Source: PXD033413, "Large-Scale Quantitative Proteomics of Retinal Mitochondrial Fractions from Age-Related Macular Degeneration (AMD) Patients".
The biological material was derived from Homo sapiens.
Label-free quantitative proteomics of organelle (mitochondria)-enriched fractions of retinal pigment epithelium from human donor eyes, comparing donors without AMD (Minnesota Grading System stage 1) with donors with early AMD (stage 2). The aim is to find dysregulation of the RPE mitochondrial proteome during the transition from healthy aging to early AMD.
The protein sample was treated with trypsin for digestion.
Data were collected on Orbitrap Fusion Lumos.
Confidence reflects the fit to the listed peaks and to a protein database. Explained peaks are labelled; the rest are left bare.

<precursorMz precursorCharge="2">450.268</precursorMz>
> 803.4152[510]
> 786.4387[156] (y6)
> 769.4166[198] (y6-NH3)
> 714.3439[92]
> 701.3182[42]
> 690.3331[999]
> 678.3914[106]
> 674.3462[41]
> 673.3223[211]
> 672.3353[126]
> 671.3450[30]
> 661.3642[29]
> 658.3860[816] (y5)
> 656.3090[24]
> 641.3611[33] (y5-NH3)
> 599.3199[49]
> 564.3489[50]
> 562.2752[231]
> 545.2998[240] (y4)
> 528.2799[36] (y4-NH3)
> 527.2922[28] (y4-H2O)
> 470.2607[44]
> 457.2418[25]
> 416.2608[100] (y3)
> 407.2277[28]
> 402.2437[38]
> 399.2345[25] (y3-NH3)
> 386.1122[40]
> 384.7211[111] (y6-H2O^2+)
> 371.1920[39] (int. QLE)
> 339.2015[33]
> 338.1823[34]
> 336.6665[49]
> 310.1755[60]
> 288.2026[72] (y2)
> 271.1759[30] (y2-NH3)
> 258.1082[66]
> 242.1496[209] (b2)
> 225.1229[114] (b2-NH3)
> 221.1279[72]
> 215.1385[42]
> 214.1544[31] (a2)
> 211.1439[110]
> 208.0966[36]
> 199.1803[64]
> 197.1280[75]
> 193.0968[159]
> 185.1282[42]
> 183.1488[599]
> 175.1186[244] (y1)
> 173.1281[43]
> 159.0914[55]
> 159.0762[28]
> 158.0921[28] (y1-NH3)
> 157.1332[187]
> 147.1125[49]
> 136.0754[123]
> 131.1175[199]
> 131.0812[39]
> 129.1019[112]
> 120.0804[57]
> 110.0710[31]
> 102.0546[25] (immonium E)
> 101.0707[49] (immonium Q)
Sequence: LQLEQLR
How sure: moderate, 70%
Lower-ranked matches: IQIEQIR, very weak, 30%
I/L variants: identical fragment masses.
Measured neutral mass: 898.521 Da